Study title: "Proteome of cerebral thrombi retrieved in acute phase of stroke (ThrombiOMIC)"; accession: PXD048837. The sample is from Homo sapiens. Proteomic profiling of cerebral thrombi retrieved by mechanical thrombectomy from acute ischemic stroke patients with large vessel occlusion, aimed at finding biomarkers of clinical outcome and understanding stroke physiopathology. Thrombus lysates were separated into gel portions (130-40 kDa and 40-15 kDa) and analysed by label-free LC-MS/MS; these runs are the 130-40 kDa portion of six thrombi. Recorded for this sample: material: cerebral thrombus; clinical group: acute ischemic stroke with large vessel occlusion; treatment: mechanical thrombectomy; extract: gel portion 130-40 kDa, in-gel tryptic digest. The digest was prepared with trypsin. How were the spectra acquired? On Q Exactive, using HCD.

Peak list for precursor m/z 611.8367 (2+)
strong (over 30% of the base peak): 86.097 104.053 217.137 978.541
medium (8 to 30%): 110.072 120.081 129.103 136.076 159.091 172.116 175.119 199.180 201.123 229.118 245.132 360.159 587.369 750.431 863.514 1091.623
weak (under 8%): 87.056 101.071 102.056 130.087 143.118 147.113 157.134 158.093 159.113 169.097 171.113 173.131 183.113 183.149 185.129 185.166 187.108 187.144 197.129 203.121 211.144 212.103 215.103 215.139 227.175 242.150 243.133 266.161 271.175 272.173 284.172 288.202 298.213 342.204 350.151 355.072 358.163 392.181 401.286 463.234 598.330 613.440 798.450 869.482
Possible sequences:
1) MLDIYWLLR, high, 99%
Modified residues: none
Calculated monoisotopic mass: 1221.6580 Da
Error: +0.7 ppm
Bonds covered: 8 of 8
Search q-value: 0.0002
Species: Homo sapiens
Neutral mass: 1221.659 Da
Identified fragments: 86.097 [immonium L/I], 104.053 [immonium M], 136.076 [immonium Y], 158.093 [y1-NH3], 159.091 [immonium W], 175.119 [y1], 199.180 [internal-LL-CO], 201.123 [internal-LD-CO], 217.137 [a2], 227.175 [internal-LL], 229.118 [internal-LD], 245.132 [b2], 271.175 [y2-NH3], 288.202 [y2], 342.204 [internal-LDI], 350.151 [internal-YW], 360.159 [b3], 392.181 [internal-DIY], 401.286 [y3], 463.234 [internal-IYW], 587.369 [y4], 750.431 [y5], 863.514 [y6], 978.541 [y7], 1091.623 [y8]